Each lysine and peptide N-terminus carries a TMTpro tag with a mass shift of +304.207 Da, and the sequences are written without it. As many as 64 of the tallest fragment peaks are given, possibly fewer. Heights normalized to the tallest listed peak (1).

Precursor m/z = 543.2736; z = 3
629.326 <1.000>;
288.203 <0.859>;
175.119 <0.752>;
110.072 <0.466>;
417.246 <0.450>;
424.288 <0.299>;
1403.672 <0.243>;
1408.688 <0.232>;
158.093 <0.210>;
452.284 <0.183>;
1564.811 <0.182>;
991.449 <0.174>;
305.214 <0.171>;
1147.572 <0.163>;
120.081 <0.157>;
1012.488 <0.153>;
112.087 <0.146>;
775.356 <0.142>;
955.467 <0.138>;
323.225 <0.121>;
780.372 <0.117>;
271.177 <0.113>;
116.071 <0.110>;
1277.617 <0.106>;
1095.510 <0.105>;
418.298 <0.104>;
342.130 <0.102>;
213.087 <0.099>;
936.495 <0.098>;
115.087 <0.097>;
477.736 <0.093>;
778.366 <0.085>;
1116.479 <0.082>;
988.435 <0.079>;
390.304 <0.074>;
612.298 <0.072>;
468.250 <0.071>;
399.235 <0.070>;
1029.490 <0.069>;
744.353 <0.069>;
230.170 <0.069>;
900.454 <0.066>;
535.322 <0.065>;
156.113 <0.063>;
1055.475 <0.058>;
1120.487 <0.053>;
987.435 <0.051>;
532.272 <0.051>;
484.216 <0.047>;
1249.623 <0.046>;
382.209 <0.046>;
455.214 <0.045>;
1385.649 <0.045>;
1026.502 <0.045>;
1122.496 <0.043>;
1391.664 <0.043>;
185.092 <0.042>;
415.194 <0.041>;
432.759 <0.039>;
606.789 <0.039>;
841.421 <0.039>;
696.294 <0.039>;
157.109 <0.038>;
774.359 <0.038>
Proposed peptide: FM[Oxidation]ERDPDELR
How sure: confident, 99%
Next best: -
PTMs: oxidation on M2
Share of listed intensity explained: 58%
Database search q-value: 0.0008
Species: Homo sapiens
What each peak is:
175.119  y1 +R
288.203  y2 +L
417.246  y3 +E
532.272  y4 +D
629.326  y5 +P
744.353  y6 +D
900.454  y7 +R
1029.490  y8 +E
452.284  b1 +F
157.109  y1-H2O
158.093  y1-NH3
271.177  y2-NH3
399.235  y3-H2O
612.298  y5-NH3
535.322  b2-CH4SO
1147.572  b7-CH4SO
424.288  a1
185.092  int. DP-CO
213.087  int. DP
342.130  int. PDE
455.214  int. PDEL
484.216  int. RDPD
112.087  imm. R-NH3
120.081  imm. F
305.214  intact tag

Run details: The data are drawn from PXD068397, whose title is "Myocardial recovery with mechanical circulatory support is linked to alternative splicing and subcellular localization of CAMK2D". The biological material was derived from Homo sapiens. The protease here was trypsin. Spectra from Q Exactive HF-X. These are deconvoluted peaks, so an ion of higher charge, the precursor included, can appear at its 1+ m/z.